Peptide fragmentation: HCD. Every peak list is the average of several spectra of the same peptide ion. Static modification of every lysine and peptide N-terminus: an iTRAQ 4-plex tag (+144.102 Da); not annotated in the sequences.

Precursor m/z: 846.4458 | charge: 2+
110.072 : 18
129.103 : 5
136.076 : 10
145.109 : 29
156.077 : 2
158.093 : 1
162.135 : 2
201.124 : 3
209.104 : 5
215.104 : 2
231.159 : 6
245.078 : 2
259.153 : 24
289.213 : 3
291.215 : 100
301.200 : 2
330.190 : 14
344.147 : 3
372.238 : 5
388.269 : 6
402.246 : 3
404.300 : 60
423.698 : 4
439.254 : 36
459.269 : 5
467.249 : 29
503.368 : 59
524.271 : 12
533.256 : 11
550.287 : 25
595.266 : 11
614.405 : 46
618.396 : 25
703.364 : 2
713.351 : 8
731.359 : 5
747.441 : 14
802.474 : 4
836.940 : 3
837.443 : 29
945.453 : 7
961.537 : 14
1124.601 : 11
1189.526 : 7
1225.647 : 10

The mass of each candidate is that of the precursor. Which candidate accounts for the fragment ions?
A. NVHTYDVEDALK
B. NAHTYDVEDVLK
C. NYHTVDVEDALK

B, NAHTYDVEDVLK.

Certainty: 0.99
Fragment matches: 110.072 = Imm-H, 136.076 = Imm-Y, 145.109 = tag ion, 209.104 = int. AH, 215.104 = int. DV, 231.159 = a1, 245.078 = int. ED, 259.153 = b1, 291.215 = y1, 330.190 = b2, 344.147 = int. DVE, 404.300 = y2, 423.698 = b6^2, 439.254 = a3, 467.249 = b3, 503.368 = y3, 550.287 = b4-18, 595.266 = b9^2, 618.396 = y4, 703.364 = a5, 713.351 = b5-18, 731.359 = b5, 747.441 = y5, 837.443 = prec-18^2, 945.453 = b7, 961.537 = y7, 1124.601 = y8, 1189.526 = b9, 1225.647 = y9